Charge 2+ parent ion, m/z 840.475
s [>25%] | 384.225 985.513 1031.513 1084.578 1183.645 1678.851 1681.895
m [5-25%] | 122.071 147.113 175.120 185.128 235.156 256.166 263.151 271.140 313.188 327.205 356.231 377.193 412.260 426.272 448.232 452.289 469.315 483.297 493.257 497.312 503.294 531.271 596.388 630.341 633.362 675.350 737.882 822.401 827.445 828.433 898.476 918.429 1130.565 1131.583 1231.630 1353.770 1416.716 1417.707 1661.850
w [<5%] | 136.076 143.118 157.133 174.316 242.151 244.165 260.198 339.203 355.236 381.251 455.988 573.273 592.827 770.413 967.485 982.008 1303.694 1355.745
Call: LAAAGIVVSAGHSNATLK
Confidence: secure
Other possibilities: none
Mods: none; Theoretical neutral mass: 1678.9366 Da; Backbone bonds with an ion: 13 of 17; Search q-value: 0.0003; Residues whose order the peaks leave open: L1-A2, S13-T16
Assigned peaks: 147.113 [y1], 157.133 [a2], 185.128 [b2], 242.151 [internal AGI], 256.166 [b3], 260.198 [y2], 271.140 [internal AAAG], 313.188 [internal AAGI], 327.205 [b4], 356.231 [a5], 384.225 [b5], 469.315 [a6], 493.257 [y10²⁺], 497.312 [b6], 596.388 [b7], 633.362 [y6], 770.413 [y7], 827.445 [y8], 898.476 [y9], 967.485 [y10-H2O], 985.513 [y10], 1084.578 [y11], 1183.645 [y12], 1231.630 [b14-NH3], 1353.770 [y14]

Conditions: The sample is from Enterobacter cloacae. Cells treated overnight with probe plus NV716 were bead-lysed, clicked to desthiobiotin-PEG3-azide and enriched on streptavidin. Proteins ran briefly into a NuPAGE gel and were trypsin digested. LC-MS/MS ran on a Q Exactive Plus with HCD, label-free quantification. The sample: strain: ATCC 23355; material: cell lysate; extract: streptavidin enrichment of click-labelled proteins. Protease for the digest: trypsin. Instrument of acquisition: Q Exactive Plus. The software merged each recognised isotope cluster into one peak at charge 1.